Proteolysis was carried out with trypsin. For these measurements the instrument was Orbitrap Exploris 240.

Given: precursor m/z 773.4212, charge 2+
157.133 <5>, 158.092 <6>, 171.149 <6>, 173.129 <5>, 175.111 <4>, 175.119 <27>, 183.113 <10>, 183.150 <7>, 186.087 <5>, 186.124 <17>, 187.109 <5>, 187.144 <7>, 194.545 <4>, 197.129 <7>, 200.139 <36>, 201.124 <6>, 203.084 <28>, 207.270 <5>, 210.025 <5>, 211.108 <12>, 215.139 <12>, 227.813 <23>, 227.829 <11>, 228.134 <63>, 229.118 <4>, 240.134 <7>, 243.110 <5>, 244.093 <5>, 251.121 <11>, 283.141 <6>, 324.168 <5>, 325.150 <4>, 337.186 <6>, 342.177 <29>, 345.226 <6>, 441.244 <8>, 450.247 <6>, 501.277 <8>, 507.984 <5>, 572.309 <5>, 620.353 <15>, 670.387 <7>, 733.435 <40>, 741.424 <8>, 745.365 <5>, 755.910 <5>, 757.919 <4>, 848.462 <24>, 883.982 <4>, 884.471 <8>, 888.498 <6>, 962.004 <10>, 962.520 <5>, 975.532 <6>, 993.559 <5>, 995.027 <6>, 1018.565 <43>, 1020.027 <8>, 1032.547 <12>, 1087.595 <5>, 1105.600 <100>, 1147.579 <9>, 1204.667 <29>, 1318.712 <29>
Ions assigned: {"175.12": "y1 +R", "450.25": "y3 +QF", "620.35": "y5 +GL", "733.44": "y6 +L", "848.46": "y7 +D", "1018.57": "y9 +GI", "1105.60": "y10 +S", "1204.67": "y11 +V", "1318.71": "y12 +N", "228.13": "b2 +NI", "342.18": "b3 +N", "441.24": "b4 +V", "158.09": "y1-NH3", "501.28": "y9-NH3++", "1087.60": "y10-H2O", "211.11": "b2-NH3", "324.17": "b3-H2O", "325.15": "b3-NH3", "200.14": "a2", "187.11": "int(VS)", "201.12": "int(ID-CO)", "229.12": "int(ID)"}
Peptide matches:
* NINVSGIDLGLQFR - weak, 50%
* NLNVSGIDLGLQFR - weak, 50%
Neutral mass: 1544.828 Da